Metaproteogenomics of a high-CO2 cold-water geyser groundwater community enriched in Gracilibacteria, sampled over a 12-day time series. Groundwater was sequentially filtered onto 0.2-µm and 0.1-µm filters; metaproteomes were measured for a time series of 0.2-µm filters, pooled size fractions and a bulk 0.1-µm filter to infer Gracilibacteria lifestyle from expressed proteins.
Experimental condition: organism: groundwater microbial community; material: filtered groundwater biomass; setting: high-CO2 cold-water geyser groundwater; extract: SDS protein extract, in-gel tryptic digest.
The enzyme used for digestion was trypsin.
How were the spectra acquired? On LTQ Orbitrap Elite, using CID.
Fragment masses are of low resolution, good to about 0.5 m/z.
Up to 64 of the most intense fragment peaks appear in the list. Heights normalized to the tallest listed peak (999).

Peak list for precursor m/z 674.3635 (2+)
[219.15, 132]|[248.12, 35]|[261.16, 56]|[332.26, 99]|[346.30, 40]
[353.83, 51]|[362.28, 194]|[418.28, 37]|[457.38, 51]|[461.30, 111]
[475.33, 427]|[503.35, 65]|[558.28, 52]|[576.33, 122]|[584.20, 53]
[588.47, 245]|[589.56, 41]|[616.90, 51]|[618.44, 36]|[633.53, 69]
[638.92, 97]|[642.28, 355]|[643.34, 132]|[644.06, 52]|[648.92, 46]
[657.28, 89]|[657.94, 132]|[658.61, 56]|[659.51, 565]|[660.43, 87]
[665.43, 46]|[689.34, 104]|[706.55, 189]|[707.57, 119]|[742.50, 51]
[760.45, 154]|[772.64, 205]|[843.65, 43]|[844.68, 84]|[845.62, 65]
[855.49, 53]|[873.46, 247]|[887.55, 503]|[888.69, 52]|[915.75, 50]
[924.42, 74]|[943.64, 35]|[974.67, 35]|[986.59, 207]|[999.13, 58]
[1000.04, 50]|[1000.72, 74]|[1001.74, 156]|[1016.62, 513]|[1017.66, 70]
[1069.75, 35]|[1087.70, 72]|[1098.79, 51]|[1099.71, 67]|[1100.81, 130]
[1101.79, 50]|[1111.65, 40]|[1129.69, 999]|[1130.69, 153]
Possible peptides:
1) AM[+15.9949]LEDLAILTGGK: 50%
2) AM[+15.9949]LEDIAILTGGK: 50%
Mass alone cannot separate the I and L versions.
Neutral mass: 1346.712 Da
Peaks accounted for for the leading candidate: 1129.69: y11+; 659.51: y7+; 1016.62: y10+; 887.55: y9+; 475.33: y5+; 873.46: b8+; 588.47: y6+; 986.59: b9+; 772.64: y8+; 362.28: y4+; 760.45: b7+; 1130.69: y11+ isotope; 219.15: b2+; 576.33: b5+; 461.30: b4+; 689.34: b6+; 332.26: b3+; 638.92: y12++; 660.43: y7+ isotope; 1087.70: b10+; 1017.66: y10+ isotope; 261.16: y3+; 855.49: b8-H2O+; 888.69: y9+ isotope; 558.28: b5-H2O+; 457.38: y5-H2O+; 742.50: b7-H2O+; 665.43: parent-H2O++; 589.56: y6+ isotope; 1111.65: y11-H2O+; 1069.75: b10-H2O+